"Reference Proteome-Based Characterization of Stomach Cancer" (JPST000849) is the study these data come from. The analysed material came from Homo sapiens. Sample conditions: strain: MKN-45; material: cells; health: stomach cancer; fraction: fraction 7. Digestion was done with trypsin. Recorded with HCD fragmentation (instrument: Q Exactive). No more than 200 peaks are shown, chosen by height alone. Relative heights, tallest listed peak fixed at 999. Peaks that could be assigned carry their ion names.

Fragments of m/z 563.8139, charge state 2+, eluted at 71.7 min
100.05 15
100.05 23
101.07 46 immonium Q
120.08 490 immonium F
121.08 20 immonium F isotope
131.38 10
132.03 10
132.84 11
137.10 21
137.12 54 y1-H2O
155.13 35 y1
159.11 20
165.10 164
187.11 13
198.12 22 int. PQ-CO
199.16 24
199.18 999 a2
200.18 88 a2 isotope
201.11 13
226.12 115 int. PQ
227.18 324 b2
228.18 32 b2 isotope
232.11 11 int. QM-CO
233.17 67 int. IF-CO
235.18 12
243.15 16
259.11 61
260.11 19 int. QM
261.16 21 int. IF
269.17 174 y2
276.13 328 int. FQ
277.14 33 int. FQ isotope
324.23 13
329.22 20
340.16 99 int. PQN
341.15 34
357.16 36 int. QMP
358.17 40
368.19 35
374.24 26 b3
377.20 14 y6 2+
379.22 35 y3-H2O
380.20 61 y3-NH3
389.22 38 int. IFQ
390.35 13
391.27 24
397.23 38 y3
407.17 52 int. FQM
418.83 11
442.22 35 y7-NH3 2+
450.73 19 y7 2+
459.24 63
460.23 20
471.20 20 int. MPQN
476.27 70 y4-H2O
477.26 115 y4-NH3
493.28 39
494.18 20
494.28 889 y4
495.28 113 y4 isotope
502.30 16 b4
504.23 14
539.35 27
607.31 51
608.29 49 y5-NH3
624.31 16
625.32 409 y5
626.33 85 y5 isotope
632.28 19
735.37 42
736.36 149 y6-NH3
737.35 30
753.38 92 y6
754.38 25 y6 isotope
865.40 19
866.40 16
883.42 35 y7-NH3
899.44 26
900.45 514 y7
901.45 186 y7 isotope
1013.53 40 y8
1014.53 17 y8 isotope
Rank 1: LIFQMPQNK[Label:13C(6)15N(2)]
Posterior probability: 0.99
Other possibilities: none
Calculated mass: 1125.6096 Da
Mass error: +3.2 ppm
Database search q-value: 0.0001
Order not fixed by the main ion series: none